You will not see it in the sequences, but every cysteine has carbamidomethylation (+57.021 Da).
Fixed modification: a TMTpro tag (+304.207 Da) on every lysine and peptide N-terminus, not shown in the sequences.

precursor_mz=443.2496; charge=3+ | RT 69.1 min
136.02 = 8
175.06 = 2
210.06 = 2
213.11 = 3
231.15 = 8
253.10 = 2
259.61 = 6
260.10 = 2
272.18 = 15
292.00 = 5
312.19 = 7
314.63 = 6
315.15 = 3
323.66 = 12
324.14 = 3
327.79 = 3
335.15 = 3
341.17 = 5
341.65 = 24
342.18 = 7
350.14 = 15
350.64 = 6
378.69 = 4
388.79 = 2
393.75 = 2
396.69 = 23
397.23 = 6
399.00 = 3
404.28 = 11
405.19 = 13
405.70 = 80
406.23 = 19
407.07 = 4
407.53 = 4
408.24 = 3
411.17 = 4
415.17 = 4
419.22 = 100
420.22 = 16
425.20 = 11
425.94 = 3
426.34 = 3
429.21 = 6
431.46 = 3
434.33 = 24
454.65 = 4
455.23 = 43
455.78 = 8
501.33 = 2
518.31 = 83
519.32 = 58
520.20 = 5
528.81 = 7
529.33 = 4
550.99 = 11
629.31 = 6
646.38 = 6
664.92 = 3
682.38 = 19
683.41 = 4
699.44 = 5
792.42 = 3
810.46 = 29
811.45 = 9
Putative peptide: VDYQVFPR 99%
PTMs: only the fixed ones; Calculated monoisotopic mass: 1326.7257 Da; Matched intensity: 54%; Cleavages seen: 7 of 7; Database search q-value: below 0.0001; Observed mass: 1326.727 Da
Annotated peaks:
y1 175.06
y2 272.18
y3 419.22
y4 518.31
y4(2+) 259.61
y5 646.38
y5(2+) 323.66
y6(2+) 405.19
b1 404.28
b3 682.38
b3(2+) 341.65
b4 810.46
b5(2+) 455.23
b6(2+) 528.81
b4-18(2+) or y6-17(2+) 396.69
imm Y 136.02
y3 iso1 420.22
b3 iso1 683.41
b4 iso1 811.45

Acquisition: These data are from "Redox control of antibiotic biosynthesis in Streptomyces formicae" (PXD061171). Sample species: Streptomyces formicae. Experimental condition: material: whole-cell biomass; medium: SFM agar; time: 5 days growth. The digesting enzyme was trypsin. Spectra were acquired by CID fragmentation; the instrument was Orbitrap Eclipse. Fragment masses are of low resolution, good to about 0.5 m/z.